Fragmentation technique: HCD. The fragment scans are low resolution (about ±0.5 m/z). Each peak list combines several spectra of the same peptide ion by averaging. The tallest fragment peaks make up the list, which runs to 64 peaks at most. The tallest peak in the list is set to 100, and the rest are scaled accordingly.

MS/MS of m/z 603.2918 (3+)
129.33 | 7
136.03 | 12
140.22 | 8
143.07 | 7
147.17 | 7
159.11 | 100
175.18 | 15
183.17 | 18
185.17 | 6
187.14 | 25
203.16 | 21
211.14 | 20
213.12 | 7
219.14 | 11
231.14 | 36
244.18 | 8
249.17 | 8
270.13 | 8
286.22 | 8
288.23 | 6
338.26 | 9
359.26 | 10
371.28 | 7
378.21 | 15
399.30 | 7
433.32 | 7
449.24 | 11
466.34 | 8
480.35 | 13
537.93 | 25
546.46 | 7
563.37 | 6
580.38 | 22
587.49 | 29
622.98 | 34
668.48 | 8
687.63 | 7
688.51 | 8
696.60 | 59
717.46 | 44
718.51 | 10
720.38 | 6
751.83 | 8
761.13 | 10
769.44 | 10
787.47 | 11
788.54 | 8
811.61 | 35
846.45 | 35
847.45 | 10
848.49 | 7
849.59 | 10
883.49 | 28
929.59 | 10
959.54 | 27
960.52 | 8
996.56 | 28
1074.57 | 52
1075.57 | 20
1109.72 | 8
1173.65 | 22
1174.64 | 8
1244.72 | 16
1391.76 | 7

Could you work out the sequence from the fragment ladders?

The precursor ion at m/z 603.2918 carries charge 3+, so its neutral mass is 1806.854 Da.

y ions: C-terminus first, starting mass water plus a proton (19.018):
y1 175.18: +156.16 = R
y2 338.26: +163.08 = Y
y3 466.34: +128.08 = K/Q
y4 580.38: +114.04 = N
y5 717.46: +137.08 = H
y6 846.45: +128.99 = E
y7 959.54: +113.09 = L/I
y8 1074.57: +115.03 = D
y9 1173.65: +99.08 = V
y10 1244.72: +71.07 = A
y11 1391.76: +147.04 = F
Whole peptide (MH+) minus the last y ion: 416.10 = a gap (residues unknown)

Starting from a proton (1.007), the b series reads from the N-terminus:
b ion 187.14: +186.13 = perhaps W, or A + D, or E + G, or S + V (order unknown)
b ion 288.23: +101.09 = T
b ion 849.59: +561.36 = a gap (residues unknown)

Between the cleavages of b 288.23 and y 1391.76, by the precursor mass: 128.88 = E

Putting the steps together: [186.13]TEFAVDLEHN(K/Q)YR. This is not a full sequence. L = Leu or Ile.

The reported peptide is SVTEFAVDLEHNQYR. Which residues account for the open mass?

The gap of 186.13 is SV, calculated 186.100.
Whole peptide: calculated 1806.854 Da, measured 1806.854.

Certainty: 99%
Ions assigned:
* 136.03 = imm Y
* 159.11 = a2
* 175.18 = y1
* 187.14 = b2
* 270.13 = b3-H2O
* 288.23 = b3
* 338.26 = y2
* 399.30 = b4-H2O
* 449.24 = y3-NH3
* 466.34 = y3
* 480.35 = y7²⁺
* 537.93 = y8²⁺
* 563.37 = y4-NH3
* 580.38 = y4
* 587.49 = y9²⁺
* 622.98 = y10²⁺
* 687.63 = y11-H2O²⁺
* 696.60 = y11²⁺
* 717.46 = y5
* 718.51 = y5+i
* 751.83 = y12-H2O²⁺
* 761.13 = y12²⁺
* 811.61 = y13²⁺
* 846.45 = y6
* 847.45 = y6+i
* 849.59 = b8
* 959.54 = y7
* 960.52 = y7+i
* 1074.57 = y8
* 1075.57 = y8+i
* 1173.65 = y9
* 1174.64 = y9+i
* 1244.72 = y10
* 1391.76 = y11